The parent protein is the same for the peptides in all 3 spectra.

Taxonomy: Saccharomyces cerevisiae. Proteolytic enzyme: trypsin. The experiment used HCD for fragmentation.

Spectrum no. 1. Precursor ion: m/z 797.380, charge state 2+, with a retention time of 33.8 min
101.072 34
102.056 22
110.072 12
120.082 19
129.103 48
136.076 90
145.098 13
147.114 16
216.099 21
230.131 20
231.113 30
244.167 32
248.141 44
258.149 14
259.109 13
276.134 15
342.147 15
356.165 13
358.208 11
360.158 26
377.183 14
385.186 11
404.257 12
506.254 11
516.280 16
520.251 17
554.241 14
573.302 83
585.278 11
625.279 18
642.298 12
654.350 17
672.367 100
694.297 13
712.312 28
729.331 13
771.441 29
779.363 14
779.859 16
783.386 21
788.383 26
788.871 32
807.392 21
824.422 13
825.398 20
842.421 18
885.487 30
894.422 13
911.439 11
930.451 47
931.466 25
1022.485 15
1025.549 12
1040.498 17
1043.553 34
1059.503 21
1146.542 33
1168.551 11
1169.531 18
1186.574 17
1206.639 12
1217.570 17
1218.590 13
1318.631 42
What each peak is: {"136.076": "immonium Y", "129.103": "y1-H2O", "930.451": "y7", "248.141": "a2", "1318.631": "y11", "101.072": "a1", "1146.542": "y9", "788.871": "p-NH3(2+)", "788.383": "p-H2O(2+)", "360.158": "b3-NH3", "102.056": "immonium E", "783.386": "y6", "1059.503": "y8", "120.082": "immonium F", "654.350": "y5", "1217.570": "y10", "147.114": "y1", "276.134": "b2", "258.149": "y2-H2O", "377.183": "b3", "259.109": "b2-NH3", "404.257": "y3"}
Candidates: {"QFTASEFESYKEK": 0.99}
Probable second peptide in the scan: QGTFHASISQEYGTNVVGGTNPK [z=3] - y2 244.167, y3 358.208, y5 516.280, y6 573.302, b6 642.298, y7 672.367, b7 729.331, y8 771.441, b8 842.421, y9 885.487, y11 1043.553

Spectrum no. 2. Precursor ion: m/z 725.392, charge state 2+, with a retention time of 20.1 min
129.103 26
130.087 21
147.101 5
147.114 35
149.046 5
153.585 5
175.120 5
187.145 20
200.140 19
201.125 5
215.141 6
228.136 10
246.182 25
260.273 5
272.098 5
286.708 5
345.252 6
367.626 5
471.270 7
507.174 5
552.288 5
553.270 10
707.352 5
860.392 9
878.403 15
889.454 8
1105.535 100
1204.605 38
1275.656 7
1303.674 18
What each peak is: {"1105.535": "b10", "1204.605": "b11", "147.114": "y1", "129.103": "y1-H2O", "246.182": "y2", "130.087": "y1-NH3", "200.140": "a2", "1303.674": "b12", "228.136": "b2", "553.270": "b10(2+)", "889.454": "b8", "471.270": "b4", "345.252": "y3", "201.125": "internal IS"}
Candidates: {"NISRPYSATDVVK": 0.99}

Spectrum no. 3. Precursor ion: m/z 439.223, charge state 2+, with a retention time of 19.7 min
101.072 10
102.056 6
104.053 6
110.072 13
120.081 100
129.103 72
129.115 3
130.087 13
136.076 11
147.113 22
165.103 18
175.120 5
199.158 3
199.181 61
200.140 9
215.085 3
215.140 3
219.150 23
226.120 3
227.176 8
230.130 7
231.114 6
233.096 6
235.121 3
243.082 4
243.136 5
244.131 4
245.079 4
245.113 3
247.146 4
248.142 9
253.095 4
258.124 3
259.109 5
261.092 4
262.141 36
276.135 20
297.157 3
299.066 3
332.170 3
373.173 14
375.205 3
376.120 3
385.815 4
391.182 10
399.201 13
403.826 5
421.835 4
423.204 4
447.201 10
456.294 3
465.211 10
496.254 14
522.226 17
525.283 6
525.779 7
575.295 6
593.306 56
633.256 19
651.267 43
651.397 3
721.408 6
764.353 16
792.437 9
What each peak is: {"129.103": "y1-H2O", "199.181": "a2", "651.267": "y5", "262.141": "y2", "147.113": "y1", "633.256": "y5-H2O", "522.226": "y4", "764.353": "y6", "373.173": "y3-H2O", "130.087": "y1-NH3", "391.182": "y3", "227.176": "b2", "104.053": "immonium M", "102.056": "immonium E", "244.131": "y2-H2O", "245.113": "y2-NH3", "376.120": "internal MED"}
Candidates: {"LIEMEDK": 0.99}

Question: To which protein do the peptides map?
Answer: Mitochondrial 2-methylisocitrate lyase ICL2 (ICL2, Q12031).

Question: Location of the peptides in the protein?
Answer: NISRPYSATDVVK (61-73), LIEMEDK (311-317), QFTASEFESYKEK (347-359).

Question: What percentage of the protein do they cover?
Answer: covered=33; length=575 residues; coverage=6%